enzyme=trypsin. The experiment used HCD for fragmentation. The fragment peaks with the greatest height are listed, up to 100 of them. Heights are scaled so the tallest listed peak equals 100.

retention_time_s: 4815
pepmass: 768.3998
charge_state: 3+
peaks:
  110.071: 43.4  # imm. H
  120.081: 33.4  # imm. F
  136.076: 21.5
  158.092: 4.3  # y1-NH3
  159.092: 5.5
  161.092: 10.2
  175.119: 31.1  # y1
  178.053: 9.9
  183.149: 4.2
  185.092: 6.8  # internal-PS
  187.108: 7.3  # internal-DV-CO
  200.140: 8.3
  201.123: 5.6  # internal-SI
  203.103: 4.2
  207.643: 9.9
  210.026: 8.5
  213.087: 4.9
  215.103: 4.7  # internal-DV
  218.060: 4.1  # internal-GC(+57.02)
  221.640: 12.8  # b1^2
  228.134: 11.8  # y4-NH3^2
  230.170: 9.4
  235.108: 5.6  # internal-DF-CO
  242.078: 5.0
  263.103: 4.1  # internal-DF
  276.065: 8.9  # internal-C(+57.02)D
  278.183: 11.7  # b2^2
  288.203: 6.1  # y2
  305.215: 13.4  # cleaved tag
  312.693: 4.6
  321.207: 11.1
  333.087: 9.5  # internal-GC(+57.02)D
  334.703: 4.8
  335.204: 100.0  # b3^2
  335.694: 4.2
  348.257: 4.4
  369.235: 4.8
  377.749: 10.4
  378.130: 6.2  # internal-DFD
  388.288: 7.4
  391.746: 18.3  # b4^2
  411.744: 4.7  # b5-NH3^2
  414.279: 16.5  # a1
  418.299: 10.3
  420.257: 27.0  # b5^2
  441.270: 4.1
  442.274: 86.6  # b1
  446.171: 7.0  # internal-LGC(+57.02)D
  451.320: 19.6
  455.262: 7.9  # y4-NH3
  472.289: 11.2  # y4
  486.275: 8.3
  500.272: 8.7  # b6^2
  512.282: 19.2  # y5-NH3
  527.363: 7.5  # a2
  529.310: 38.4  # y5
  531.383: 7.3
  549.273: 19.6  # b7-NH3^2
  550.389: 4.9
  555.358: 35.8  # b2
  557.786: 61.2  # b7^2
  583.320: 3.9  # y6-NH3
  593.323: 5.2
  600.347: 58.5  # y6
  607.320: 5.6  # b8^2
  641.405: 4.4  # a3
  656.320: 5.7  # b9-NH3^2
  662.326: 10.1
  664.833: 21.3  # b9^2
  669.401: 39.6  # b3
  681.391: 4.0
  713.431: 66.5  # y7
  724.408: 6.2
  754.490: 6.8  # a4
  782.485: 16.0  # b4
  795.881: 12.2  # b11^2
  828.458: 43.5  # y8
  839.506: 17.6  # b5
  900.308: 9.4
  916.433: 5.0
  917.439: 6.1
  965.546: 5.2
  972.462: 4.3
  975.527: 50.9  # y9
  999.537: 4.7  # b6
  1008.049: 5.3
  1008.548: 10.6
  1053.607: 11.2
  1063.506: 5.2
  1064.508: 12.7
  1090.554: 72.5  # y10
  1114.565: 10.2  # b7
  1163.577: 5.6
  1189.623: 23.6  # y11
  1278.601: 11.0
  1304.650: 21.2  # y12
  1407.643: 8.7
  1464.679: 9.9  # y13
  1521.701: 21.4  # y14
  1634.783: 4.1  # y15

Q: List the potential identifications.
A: (+304.21)-HINLGC(+57.02)DVDFDIAGPSIR
Match probability: 0.99
Close rivals: none in contention

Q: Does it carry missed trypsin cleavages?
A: No, none.